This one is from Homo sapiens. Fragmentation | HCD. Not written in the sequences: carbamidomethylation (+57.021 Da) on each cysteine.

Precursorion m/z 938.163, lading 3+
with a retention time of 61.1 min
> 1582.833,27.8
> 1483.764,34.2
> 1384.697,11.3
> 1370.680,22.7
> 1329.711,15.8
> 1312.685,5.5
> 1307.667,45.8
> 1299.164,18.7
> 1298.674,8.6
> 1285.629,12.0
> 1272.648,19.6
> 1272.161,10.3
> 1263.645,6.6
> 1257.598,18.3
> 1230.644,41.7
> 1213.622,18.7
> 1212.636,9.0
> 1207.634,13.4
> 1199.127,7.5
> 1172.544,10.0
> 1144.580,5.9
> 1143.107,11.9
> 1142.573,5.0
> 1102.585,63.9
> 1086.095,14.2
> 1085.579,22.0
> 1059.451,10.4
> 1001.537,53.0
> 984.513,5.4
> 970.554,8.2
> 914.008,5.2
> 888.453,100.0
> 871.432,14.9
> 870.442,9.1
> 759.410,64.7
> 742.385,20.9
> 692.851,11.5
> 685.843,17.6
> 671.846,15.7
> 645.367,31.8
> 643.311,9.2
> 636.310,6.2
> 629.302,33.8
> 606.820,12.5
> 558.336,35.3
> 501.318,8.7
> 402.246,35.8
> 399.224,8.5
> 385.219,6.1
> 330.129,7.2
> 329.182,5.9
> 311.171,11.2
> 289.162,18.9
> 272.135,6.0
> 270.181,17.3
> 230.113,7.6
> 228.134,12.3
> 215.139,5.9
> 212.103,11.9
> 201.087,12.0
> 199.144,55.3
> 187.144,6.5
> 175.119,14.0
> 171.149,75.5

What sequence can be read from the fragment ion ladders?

Neutral precursor mass: 2811.467 Da, from m/z 938.163 at charge 3+.

y ladder (C-terminus first), start = water + proton (19.018):
y1 175.119: +156.101 = R
y2 289.162: +114.043 = N
y3 402.246: +113.084 = L/I
y4 501.318: +99.072 = V
y5 558.336: +57.018 = G
y6 645.367: +87.031 = S
y7 759.410: +114.043 = N
y8 888.453: +129.043 = E
y9 1001.537: +113.084 = L/I
y10 1102.585: +101.048 = T
y11 1230.644: +128.059 = Q
y12 1329.711: +99.067 = V
MH+ - last y ion: 1482.76 = a gap of unknown composition

Here is the b series, read from the N-terminus and starting from a proton (1.007):
b2 199.144: +198.137 = perhaps V + V
b3 270.181: +71.037 = A
b4 399.224: +129.043 = E
b(n) 1142.573: +743.349 = a gap of unknown composition
b(n) 1257.598: +115.025 = D
b(n) 1370.680: +113.082 = L/I
b(n) 1483.764: +113.084 = L/I
b(n) 1582.833: +99.069 = V

The steps fix [gap 198.137]AE[gap 743.349]DLLVQTLENSGVLNR, where a mass stands for residues that they leave open. I and L are not distinguished.

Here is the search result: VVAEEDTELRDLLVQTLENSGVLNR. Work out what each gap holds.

The gap of 198.137 is VV, calculated 198.137.
The gap of 743.349 is EDTELR, calculated 743.345.
Whole peptide: calculated 2811.461 Da, measured 2811.467.

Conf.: very strong
Ion assignments:
  171.15 a2
  175.12 y1
  187.14 int TL-CO
  199.14 b2
  201.09 int AE
  212.10 int QT-H2O
  215.14 int TL
  228.13 int VQ
  230.11 int QT
  270.18 b3
  272.14 y2-NH3
  289.16 y2
  311.17 int VQT-H2O
  329.18 int VQT
  330.13 int AEE
  385.22 y3-NH3
  399.22 b4
  402.25 y3
  501.32 y4
  558.34 y5
  606.82 y11-H2O++
  629.30 b11++
  645.37 y6
  685.84 b12++
  742.39 b13++
  759.41 y7
  870.44 y8-H2O
  871.43 y8-NH3
  888.45 y8
  914.01 y16++
  970.55 y17++
  984.51 y9-NH3
  1001.54 y9
  1102.59 y10
  1142.57 b10
  1143.11 y20++
  1199.13 y21-NH3++
  1207.63 y21++
  1212.64 y11-H2O
  1213.62 y11-NH3
  1230.64 y11
  1257.60 b11
  1263.65 y22-NH3++
  1272.16 y22++
  1298.67 y23-H2O++
  1299.16 y23-NH3++
  1307.67 y23++
  1312.69 y12-NH3
  1329.71 y12
  1370.68 b12
  1483.76 b13
  1582.83 b14